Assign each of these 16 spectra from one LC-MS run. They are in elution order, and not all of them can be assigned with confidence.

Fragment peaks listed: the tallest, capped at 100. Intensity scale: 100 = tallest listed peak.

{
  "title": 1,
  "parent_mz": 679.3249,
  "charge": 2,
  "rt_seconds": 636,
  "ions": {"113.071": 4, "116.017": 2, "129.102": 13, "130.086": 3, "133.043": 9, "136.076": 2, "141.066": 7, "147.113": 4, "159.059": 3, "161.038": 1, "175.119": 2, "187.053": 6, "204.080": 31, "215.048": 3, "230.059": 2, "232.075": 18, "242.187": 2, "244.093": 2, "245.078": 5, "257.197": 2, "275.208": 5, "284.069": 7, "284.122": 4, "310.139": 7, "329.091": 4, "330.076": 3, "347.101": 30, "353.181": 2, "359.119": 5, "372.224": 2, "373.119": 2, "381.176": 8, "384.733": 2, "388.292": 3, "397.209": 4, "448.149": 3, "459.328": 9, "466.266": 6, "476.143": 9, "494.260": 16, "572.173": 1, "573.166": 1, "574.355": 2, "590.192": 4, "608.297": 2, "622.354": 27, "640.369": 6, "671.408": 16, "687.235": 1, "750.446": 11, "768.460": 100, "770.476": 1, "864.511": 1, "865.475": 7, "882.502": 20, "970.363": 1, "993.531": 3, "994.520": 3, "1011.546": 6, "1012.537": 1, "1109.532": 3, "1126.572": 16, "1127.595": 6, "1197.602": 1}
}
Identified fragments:
147.113 → y1 +K
275.208 → y2 +K
388.292 → y3 +L
459.328 → y4 +A
574.355 → y5 +D
671.408 → y6 +P
768.460 → y7 +P
384.733 → y7^2
882.502 → y8 +N
1011.546 → y9 +E
1126.572 → y10 +D
1197.602 → y11 +A
232.075 → b2 +C[+57.0215]A
347.101 → b3 +D
476.143 → b4 +E
590.192 → b5 +N
687.235 → b6 +P
970.363 → b9 +PDA
129.102 → y1-18
130.086 → y1-17
257.197 → y2-18
750.446 → y7-18
865.475 → y8-17
993.531 → y9-18
994.520 → y9-17
329.091 → b3-18
572.173 → b5-18
573.166 → b5-17
133.043 → a1
204.080 → a2
448.149 → a4
242.187 → LK internal
244.093 → EN internal
245.078 → DE internal
284.122 → PDA internal
310.139 → PPD internal
359.119 → DEN internal
381.176 → PPDA internal
397.209 → PDAL internal
494.260 → PPDAL internal
622.354 → PPDALK internal
Candidate: C[+57.0215]ADENPPDALKK (prob. 0.99)
Protein's organism: Apis mellifera

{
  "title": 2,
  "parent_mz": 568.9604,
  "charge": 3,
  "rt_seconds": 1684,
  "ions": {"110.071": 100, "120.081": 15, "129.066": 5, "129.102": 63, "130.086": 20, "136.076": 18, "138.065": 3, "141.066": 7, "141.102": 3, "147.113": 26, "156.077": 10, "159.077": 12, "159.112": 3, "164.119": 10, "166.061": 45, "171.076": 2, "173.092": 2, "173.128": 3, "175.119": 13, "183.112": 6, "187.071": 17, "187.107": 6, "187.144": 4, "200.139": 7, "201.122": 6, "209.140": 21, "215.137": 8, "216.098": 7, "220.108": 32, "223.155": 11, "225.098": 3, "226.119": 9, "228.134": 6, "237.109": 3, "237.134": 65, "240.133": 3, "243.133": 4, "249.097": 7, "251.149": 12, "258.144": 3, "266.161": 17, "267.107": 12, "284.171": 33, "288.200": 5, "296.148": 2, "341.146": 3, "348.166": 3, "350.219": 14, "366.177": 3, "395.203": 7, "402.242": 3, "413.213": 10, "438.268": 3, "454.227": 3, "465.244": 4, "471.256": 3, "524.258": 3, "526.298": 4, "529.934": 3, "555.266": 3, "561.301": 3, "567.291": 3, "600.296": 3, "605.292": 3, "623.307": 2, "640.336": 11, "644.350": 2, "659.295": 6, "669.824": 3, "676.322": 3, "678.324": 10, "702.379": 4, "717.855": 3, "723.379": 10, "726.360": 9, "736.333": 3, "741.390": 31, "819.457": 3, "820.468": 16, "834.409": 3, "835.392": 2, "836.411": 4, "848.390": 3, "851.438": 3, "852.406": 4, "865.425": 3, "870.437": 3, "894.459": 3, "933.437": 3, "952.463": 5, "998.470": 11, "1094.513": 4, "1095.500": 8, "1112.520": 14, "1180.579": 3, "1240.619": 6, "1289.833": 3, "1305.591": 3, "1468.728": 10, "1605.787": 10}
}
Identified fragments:
147.113 → y1 +K
284.171 → y2 +H
413.213 → y3 +E
526.298 → y4 +I
640.336 → y5 +N
741.390 → y6 +T
1112.520 → y9 +NEQ
1240.619 → y10 +K
678.324 → y11^2 +D
1468.728 → y12 +L
1605.787 → y13 +H
237.134 → b2 +VH
350.219 → b3 +L
465.244 → b4 +D
836.411 → b7 +KNE
129.102 → y1-18
130.086 → y1-17
266.161 → y2-18
395.203 → y3-18
623.307 → y5-17
723.379 → y6-18
851.438 → y7-18
852.406 → y7-17
1094.513 → y9-18
1095.500 → y9-17
669.824 → y11-17^2
726.360 → y12-17^2
524.258 → b9-18^2
209.140 → a2
200.139 → NI-28 internal
215.137 → IE-28 internal
216.098 → TN internal
223.155 → HL-28 internal
228.134 → NI internal
243.133 → IE internal
249.097 → EH-18 internal
251.149 → HL internal
267.107 → EH internal
366.177 → HLD internal
471.256 → LDKN internal
110.071 → imm H
Candidate: VHLDKNEQTNIEHK (prob. 0.99)
Protein's organism: Apis mellifera

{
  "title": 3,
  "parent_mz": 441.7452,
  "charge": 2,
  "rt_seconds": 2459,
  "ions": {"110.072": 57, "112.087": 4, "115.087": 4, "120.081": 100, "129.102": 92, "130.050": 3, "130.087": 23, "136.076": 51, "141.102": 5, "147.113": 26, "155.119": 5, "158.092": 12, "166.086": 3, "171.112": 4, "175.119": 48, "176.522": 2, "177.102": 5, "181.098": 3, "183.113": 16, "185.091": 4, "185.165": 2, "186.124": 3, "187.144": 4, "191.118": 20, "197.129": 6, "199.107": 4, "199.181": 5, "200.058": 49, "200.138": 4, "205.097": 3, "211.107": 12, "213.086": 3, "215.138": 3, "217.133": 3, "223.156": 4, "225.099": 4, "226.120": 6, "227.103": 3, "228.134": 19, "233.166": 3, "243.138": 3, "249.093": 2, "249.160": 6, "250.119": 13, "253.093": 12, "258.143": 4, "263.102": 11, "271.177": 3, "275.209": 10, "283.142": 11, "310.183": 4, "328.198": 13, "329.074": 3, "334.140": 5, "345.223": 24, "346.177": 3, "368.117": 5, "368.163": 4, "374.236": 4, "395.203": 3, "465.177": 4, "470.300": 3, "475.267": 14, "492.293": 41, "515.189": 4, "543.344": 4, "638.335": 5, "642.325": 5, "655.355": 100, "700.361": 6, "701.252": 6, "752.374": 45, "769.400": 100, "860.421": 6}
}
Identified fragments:
175.119 → y1 +R
345.223 → y3 +GL
492.293 → y4 +F
655.355 → y5 +Y
769.400 → y6 +N
228.134 → b2 +IN
158.092 → y1-17
271.177 → y2-17
328.198 → y3-17
475.267 → y4-17
638.335 → y5-17
752.374 → y6-17
211.107 → b2-17
200.138 → a2
171.112 → GL internal
177.102 → FG-28 internal
205.097 → FG internal
368.163 → YFG internal
112.087 → imm R-17
120.081 → imm F
136.076 → imm Y
Candidate: INYFGLR (prob. 0.95)
Protein's organism: Apis mellifera

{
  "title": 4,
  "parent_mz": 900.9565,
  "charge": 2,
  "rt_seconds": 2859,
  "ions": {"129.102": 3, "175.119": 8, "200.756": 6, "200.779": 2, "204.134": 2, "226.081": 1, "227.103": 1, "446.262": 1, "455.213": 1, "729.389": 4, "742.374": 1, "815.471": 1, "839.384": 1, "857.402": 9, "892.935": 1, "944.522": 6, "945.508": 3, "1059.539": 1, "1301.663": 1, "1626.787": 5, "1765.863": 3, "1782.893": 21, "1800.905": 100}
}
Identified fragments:
175.119 → y1 +R
815.471 → y7
944.522 → y8 +E
1059.539 → y9 +D
1301.663 → y11 +LE
729.389 → y12^2 +R
742.374 → b6
857.402 → b7 +D
1626.787 → b14
839.384 → b7-18
1800.905 → parent
Candidate: EVDRLEDELGINKDR (prob. 0.90)
Protein's organism: Apis mellifera

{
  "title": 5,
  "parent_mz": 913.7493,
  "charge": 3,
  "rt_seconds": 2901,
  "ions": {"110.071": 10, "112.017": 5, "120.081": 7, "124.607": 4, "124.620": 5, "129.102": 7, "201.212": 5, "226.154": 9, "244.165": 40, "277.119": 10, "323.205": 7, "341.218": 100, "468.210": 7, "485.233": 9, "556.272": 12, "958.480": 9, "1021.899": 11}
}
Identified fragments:
244.165 → y2 +PK
341.218 → y3 +P
958.480 → b8
129.102 → y1-18
226.154 → y2-18
323.205 → y3-18
110.071 → imm H
Candidate: DILHEHNVDDNEDHDENMIIPPK (prob. 0.60)

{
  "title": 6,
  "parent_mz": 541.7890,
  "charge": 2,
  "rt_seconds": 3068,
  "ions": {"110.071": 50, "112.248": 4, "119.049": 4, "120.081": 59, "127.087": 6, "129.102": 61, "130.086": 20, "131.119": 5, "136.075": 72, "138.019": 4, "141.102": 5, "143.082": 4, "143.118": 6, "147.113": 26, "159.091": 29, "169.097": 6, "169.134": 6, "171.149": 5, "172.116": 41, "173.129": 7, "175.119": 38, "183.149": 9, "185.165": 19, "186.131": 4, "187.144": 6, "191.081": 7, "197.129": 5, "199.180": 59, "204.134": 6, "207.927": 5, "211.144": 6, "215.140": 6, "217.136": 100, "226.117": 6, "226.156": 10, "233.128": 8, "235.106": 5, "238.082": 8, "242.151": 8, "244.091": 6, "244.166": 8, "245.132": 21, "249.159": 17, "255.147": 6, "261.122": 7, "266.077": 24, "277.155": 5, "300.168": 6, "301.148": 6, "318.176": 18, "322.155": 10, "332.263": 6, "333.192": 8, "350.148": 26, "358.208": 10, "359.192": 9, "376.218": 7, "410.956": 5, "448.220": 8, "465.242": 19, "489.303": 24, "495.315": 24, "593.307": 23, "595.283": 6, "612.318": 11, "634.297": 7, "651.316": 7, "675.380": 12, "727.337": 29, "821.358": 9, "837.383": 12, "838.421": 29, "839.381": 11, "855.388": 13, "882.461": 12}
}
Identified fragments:
147.113 → y1 +K
376.218 → y3 +QT
489.303 → y4 +L
675.380 → y5 +W
245.132 → b2 +MI
129.102 → y1-18
130.086 → y1-17
358.208 → y3-18
359.192 → y3-17
217.136 → a2
136.075 → imm Y
159.091 → imm W
Candidate: MIYWLQTK (prob. 0.85)
Protein's organism: Apis mellifera

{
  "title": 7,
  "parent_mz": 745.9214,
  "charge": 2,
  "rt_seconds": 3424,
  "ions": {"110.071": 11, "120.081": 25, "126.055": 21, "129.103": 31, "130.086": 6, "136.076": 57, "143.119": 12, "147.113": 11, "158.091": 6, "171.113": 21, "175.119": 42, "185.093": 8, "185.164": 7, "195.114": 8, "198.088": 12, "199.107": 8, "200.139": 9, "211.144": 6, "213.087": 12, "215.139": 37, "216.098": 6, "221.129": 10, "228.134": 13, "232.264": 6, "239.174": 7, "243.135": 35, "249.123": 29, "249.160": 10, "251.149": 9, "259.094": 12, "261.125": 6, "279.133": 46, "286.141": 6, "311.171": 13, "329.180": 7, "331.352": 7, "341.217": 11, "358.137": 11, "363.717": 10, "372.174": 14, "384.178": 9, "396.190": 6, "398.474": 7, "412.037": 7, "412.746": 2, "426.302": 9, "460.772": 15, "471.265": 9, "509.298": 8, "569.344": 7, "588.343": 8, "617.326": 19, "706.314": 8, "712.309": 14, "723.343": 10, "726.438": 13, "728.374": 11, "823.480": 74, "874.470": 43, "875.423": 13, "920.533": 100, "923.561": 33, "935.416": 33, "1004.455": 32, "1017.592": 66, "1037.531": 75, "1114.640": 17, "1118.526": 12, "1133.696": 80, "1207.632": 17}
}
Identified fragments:
175.119 → y1 +R
588.343 → y6
874.470 → y9 +QGT
1037.531 → y10 +Y
1207.632 → y12 +GL
171.113 → b2 +GI
341.217 → b4 +LG
158.091 → y1-17
143.119 → a2
198.088 → GTG-18 internal
216.098 → GTG internal
136.076 → imm Y
Candidate: GILGLYQGTGATALR (prob. 0.90)
Protein's organism: Apis mellifera

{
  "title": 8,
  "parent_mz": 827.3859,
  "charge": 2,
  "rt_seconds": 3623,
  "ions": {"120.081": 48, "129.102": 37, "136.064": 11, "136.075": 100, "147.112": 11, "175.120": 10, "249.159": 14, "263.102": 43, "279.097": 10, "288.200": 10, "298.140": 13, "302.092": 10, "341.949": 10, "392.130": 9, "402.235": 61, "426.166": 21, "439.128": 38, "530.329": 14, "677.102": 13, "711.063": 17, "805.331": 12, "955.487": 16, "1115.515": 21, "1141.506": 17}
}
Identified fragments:
147.112 → y1 +K
402.235 → y4 +PAS
530.329 → y5 +K
955.487 → y8 +DYF
1115.515 → y9 +C[+57.0215]
263.102 → b2 +FD
426.166 → b3 +Y
129.102 → y1-18
279.097 → DY internal
439.128 → C[+57.0215]DY internal
120.081 → imm F
136.075 → imm Y
Candidate: FDYLC[+57.0215]DYFKPASK (prob. 0.99)
Protein's organism: Apis mellifera

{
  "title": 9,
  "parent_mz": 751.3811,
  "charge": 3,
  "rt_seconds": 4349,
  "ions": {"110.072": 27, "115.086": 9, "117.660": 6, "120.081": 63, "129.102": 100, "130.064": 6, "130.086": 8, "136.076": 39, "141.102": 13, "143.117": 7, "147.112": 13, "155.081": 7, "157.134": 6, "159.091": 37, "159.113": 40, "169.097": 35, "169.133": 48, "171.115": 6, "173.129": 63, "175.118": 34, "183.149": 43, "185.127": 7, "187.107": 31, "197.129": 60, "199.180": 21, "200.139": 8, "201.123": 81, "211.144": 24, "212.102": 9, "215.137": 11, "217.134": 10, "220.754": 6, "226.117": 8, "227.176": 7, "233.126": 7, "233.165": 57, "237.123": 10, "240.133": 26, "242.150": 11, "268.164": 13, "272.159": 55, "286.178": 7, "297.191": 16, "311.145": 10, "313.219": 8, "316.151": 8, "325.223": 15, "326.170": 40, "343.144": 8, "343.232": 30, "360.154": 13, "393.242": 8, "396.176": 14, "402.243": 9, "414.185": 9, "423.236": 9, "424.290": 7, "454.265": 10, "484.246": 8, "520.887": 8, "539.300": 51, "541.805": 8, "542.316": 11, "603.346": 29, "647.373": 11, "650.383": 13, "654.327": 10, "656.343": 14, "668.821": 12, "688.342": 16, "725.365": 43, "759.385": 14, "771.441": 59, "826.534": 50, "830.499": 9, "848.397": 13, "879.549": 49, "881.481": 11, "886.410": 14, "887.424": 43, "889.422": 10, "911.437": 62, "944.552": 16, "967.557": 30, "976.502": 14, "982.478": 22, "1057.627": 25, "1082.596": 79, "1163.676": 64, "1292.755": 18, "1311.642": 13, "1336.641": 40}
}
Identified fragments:
175.118 → y1 +R
402.243 → y3 +LN
539.300 → y4 +H
654.327 → y5 +D
725.365 → y6 +A
911.437 → y7 +W
982.478 → y8 +A
1336.641 → y11 +PEQ
668.821 → y11^2
848.397 → y14^2 +PFD
233.165 → a2
297.191 → PAK internal
360.154 → PFD internal
110.072 → imm H
120.081 → imm F
159.091 → imm W
Candidate: FIPAKPFDPEQAWADHLNR (prob. 0.99)
Protein's organism: Apis mellifera
Looks chimeric with: TVAVPVEKPVPVTVPVKVPVPVPAPYPVK [z=4] - y1 147.112, b2 201.123, b3 272.159, y3 343.232, y5 603.346, y7 771.441, y9 967.557, y11 1163.676

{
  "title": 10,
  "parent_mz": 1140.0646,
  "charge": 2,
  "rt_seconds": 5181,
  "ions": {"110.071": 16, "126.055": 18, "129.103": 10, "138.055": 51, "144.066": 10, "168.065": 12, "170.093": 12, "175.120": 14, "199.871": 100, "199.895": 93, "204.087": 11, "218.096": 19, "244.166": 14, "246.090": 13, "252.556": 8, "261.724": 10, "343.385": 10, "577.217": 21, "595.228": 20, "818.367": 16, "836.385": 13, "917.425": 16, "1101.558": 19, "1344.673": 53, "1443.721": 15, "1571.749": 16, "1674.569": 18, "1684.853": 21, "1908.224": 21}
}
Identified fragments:
175.120 → y1 +R
1101.558 → y11
1344.673 → y14 +ATA
595.228 → b5
836.385 → b7 +LQ
577.217 → b5-18
818.367 → b7-18
917.425 → b8-18
110.071 → imm H
Candidate: [-17.0265]-QAM[+15.9949]HQLQVATAALNAAQATADR (prob. 0.60)

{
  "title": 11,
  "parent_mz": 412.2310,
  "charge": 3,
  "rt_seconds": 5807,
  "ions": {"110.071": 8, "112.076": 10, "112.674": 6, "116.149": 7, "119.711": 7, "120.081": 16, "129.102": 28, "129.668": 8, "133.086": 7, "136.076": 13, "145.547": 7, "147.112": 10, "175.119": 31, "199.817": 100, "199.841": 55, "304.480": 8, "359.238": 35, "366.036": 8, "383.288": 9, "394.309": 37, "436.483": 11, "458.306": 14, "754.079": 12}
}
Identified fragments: no ion series assigned
Candidate: not identified

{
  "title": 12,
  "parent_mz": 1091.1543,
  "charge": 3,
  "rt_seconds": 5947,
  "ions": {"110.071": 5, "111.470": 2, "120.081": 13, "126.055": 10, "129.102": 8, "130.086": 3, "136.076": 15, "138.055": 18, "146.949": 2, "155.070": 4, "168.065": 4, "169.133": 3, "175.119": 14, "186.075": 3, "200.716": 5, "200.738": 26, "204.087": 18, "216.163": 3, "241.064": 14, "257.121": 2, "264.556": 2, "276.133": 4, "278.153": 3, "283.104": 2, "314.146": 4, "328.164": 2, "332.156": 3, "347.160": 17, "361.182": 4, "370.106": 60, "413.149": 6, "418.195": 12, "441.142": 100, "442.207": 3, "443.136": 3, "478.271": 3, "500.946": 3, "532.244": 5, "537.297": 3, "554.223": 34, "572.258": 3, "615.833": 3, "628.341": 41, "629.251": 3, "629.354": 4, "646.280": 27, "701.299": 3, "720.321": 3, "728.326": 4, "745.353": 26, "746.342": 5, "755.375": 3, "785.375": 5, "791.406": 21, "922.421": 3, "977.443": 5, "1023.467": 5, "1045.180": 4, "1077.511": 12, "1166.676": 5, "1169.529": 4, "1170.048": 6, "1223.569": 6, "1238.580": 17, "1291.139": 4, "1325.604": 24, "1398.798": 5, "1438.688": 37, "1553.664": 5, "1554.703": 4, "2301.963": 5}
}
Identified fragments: no ion series assigned
Candidate: not identified

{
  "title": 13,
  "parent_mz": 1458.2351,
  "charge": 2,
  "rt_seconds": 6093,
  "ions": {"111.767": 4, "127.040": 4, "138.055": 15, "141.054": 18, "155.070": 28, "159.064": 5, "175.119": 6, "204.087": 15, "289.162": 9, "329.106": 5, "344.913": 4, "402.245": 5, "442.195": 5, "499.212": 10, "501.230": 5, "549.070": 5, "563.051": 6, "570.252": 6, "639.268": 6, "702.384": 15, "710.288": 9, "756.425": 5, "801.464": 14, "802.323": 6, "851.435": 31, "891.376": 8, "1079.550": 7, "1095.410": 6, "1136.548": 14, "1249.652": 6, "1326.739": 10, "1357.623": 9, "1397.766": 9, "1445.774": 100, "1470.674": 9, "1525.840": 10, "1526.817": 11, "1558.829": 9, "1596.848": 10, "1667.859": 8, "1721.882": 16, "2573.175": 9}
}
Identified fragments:
175.119 → y1 +R
851.435 → y8
1079.550 → y10 +LD
1136.548 → y11 +G
1249.652 → y12 +L
1445.774 → y14 +PV
1558.829 → y15 +L
1357.623 → b12
1470.674 → b13 +L
Candidate: SLAADDLQNHEYLPVLGLDAFSQAATR (prob. 0.90)
Protein's organism: Apis mellifera

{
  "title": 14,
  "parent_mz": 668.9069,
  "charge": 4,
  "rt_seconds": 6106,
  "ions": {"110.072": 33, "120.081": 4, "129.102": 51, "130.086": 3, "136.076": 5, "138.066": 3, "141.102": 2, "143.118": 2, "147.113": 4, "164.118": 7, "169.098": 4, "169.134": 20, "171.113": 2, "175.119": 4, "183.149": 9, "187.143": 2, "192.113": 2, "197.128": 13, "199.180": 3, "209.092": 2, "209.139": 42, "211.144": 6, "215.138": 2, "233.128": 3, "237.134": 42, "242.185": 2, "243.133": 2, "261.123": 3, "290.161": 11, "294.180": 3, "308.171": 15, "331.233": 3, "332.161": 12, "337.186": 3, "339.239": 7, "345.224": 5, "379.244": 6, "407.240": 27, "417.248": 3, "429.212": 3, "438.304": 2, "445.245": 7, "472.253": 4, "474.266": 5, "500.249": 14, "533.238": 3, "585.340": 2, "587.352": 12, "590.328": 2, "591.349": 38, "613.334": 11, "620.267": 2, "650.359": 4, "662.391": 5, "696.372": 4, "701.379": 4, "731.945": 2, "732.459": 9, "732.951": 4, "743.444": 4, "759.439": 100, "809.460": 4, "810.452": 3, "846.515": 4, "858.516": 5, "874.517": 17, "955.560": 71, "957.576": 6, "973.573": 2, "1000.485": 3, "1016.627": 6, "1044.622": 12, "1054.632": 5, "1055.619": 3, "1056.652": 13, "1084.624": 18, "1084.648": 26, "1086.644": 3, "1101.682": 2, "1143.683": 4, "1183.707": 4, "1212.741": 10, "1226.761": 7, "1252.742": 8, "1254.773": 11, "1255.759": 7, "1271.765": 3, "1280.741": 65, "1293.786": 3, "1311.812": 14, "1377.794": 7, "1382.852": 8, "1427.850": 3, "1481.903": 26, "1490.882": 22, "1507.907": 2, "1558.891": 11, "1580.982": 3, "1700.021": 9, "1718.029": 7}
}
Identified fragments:
147.113 → y1 +K
331.233 → y3 +AI
591.349 → y5 +PY
662.391 → y6 +A
759.439 → y7 +P
955.560 → y9 +PV
1054.632 → y10 +V
237.134 → b2 +HV
308.171 → b3 +A
407.240 → b4 +V
1084.624 → b10
1280.741 → b12 +PV
1377.794 → b13 +P
1490.882 → b14 +I
129.102 → y1-18
130.086 → y1-17
242.185 → y2-18
290.161 → b3-18
1700.021 → b16-18
209.139 → a2
379.244 → a4
1252.742 → a12
141.102 → PA-28 internal
143.118 → VA-28 internal
169.098 → PA internal
169.134 → VP-28 internal
171.113 → VA internal
183.149 → PI-28 internal
197.128 → VP internal
211.144 → PI internal
233.128 → PY-28 internal
261.123 → PY internal
294.180 → PVP internal
332.161 → APY internal
339.239 → PIK internal
429.212 → PAPY internal
438.304 → VPIK internal
445.245 → PYAI internal
500.249 → PAPYA internal
613.334 → PAPYAI internal
110.072 → imm H
136.076 → imm Y
Candidate: HVAVPVERPVPVPIKVPVPAPYAIK (prob. 0.99)
Protein's organism: Apis mellifera

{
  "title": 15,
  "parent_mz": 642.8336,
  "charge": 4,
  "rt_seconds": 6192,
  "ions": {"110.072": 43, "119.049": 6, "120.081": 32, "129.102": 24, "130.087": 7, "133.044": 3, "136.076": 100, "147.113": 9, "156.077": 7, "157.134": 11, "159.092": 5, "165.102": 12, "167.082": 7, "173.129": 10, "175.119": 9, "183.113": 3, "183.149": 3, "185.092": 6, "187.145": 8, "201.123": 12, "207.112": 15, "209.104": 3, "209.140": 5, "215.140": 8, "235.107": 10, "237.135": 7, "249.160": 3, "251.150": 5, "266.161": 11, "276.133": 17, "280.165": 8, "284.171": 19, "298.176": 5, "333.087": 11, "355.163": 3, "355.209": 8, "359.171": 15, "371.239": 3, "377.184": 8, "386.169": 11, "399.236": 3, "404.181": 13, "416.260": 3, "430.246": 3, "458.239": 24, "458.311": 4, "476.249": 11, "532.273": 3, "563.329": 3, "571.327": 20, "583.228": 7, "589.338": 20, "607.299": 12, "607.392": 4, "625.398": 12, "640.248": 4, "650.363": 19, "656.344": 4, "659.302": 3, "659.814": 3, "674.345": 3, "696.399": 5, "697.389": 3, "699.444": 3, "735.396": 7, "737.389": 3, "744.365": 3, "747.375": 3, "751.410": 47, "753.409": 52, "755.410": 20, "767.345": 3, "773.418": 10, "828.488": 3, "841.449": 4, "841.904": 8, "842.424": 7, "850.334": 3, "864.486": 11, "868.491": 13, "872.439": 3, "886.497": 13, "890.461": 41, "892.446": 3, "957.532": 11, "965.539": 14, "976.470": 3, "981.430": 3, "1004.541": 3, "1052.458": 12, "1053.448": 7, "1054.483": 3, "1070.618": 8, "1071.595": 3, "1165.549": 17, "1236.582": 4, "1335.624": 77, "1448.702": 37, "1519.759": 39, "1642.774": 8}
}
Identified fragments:
147.113 → y1 +K
284.171 → y2 +H
355.209 → y3 +A
696.399 → y6 +PML
753.409 → y7 +G
890.461 → y8 +H
1335.624 → y12
1448.702 → y13 +I
1519.759 → y14 +A
841.904 → y15^2 +Y
276.133 → b2 +FQ
377.184 → b3 +T
476.249 → b4 +V
589.338 → b5 +I
773.418 → b7 +PS
886.497 → b8 +I
129.102 → y1-18
130.087 → y1-17
266.161 → y2-18
659.302 → y12-18^2
659.814 → y12-17^2
359.171 → b3-18
458.239 → b4-18
571.327 → b5-18
755.410 → b7-18
868.491 → b8-18
167.082 → PS-18 internal
173.129 → TV-28 internal
183.113 → TV-18 internal
185.092 → PS internal
201.123 → TV internal
207.112 → YA-28 internal
209.104 → AH internal
235.107 → YA internal
251.150 → IH internal
280.165 → IPS-18 internal
298.176 → IPS internal
333.087 → GDC[+57.0215] internal
532.273 → PSIYA internal
110.072 → imm H
120.081 → imm F
133.044 → imm C(cam)
136.076 → imm Y
Candidate: FQTVIPSIYAIGDC[+57.0215]IHGPMLAHK (prob. 0.99)
Protein's organism: Apis mellifera

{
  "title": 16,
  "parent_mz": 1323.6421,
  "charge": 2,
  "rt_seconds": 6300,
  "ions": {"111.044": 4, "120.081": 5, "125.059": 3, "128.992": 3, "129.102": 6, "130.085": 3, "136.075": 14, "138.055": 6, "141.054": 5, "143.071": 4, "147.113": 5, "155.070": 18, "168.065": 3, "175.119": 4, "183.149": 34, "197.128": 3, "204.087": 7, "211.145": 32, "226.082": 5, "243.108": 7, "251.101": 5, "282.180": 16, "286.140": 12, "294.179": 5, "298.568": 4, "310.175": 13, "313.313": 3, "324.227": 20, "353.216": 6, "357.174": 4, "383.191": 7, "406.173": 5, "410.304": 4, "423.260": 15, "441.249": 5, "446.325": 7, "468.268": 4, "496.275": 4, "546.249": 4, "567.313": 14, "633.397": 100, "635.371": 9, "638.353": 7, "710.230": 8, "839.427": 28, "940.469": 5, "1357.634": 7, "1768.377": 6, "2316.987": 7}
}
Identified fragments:
147.113 → y1 +K
310.175 → y2 +Y
423.260 → y3 +L
633.397 → y5 +PL
286.140 → b3 +LGD
383.191 → b4 +P
496.275 → b5 +I
567.313 → b6 +A
638.353 → b7 +A
129.102 → y1-18
130.085 → y1-17
183.149 → PI-28 internal
197.128 → VP internal
211.145 → PI internal
282.180 → PIA internal
324.227 → PLL internal
353.216 → PIAA internal
120.081 → imm F
136.075 → imm Y
Candidate: LGDPIAANMYQAEFDDYVPLLYK (prob. 0.90)
Protein's organism: Apis mellifera

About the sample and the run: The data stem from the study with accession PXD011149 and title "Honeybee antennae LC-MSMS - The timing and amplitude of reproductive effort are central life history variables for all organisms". Origin (species): Apis mellifera. Digested with trypsin. The instrument was Q Exactive.